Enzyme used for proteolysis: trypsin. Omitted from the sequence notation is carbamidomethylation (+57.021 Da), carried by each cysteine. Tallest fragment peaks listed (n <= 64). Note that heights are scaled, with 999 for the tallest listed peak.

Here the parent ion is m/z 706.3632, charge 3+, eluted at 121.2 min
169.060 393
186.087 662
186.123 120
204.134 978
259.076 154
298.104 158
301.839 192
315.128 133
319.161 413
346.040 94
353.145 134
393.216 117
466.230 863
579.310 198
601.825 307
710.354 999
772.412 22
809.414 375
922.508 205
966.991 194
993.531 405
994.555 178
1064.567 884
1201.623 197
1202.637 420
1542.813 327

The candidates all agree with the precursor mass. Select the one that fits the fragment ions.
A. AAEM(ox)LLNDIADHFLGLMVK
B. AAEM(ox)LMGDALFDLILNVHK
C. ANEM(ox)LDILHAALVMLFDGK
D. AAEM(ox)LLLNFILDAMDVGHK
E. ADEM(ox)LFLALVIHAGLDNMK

C fits best. b and y ions matched: 0 for A, 0 for B, 13 for C, 0 for D and 0 for E.

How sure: very high
Fragment assignments: {"b2-NH3": 169.06, "b2": 186.09, "y2-H2O": 186.12, "y2": 204.13, "b3-NH3": 298.10, "b3": 315.13, "y3": 319.16, "y4": 466.23, "y5": 579.31, "y6": 710.35, "y7": 809.41, "y8": 922.51, "y9": 993.53, "y10": 1064.57, "y11": 1201.62, "y14": 1542.81}